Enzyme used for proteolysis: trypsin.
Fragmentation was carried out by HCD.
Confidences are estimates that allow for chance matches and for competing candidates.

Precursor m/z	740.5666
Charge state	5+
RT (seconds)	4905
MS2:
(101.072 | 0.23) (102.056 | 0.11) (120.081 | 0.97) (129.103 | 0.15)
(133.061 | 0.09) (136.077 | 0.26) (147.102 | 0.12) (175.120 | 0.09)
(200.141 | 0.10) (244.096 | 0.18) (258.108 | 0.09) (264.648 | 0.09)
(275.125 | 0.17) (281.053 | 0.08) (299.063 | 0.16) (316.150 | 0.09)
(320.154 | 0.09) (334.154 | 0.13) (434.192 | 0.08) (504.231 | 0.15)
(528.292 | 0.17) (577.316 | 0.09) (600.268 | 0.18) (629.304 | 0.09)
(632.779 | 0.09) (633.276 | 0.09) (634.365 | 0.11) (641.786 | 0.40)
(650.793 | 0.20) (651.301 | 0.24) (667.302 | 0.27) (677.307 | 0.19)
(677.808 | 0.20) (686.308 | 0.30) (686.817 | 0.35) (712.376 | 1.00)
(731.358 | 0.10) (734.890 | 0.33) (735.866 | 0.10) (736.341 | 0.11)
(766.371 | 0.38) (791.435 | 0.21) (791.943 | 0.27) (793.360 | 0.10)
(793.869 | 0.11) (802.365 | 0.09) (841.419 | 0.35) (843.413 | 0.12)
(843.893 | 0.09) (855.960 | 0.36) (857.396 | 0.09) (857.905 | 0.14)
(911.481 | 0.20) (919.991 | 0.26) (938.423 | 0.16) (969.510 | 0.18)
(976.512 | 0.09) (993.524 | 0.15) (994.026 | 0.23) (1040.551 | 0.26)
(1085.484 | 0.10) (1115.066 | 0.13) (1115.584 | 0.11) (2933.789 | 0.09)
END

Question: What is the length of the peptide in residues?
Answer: A total of 33 residues.

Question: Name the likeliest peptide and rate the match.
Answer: HHQTYVN(deam)GFNTAVDQFQELSDLLAKEPSPANAR
How sure: 0.95

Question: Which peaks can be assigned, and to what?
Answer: y7+ 712.38 | imm. F 120.08 | b11-H2O++ 641.79 | b6+ 766.37 | y16++ 855.96 | y8+ 841.42 | y14++ 734.89 | b12++ 686.31 | b5+ 667.30 | y15++ isotope 791.94 | y10+ 1040.55 | imm. Y 136.08 | y17++ 919.99 | b11++ isotope 651.30 | imm. Q 101.07 | y18++ isotope 994.03 | y15++ 791.44 | b12-H2O++ isotope 677.81 | y17-NH3++ 911.48 | b11++ 650.79 | b12-H2O++ 677.31 | y9+ 969.51 | b10++ 600.27 | internal DQ 244.10 | b2+ 275.13 | y5+ 528.29 | b8+ 938.42 | b4+ 504.23 | y18++ 993.52 | b15++ isotope 857.91 | b5++ 334.15 | y20++ 1115.07 | imm. E 102.06 | internal AK 200.14 | b14++ 793.36 | b9+ 1085.48 | b15++ 857.40 | y1+ 175.12 | internal LSD 316.15 | y11++ 577.32 | internal QE 258.11 | y5++ 264.65 | b11+++ 434.19

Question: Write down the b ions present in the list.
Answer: b2, b4, b5, b6, b8, b9, b10, b11, b12, b14 and b15.

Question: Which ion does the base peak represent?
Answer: The peak at m/z 712.376 belongs to y7+, i.e. the last 7 residues (PSPANAR), charge 1+.

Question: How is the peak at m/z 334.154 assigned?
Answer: m/z: 334.154 | Ion: b5++ | Description: the first 5 residues (HHQTY), charge 2+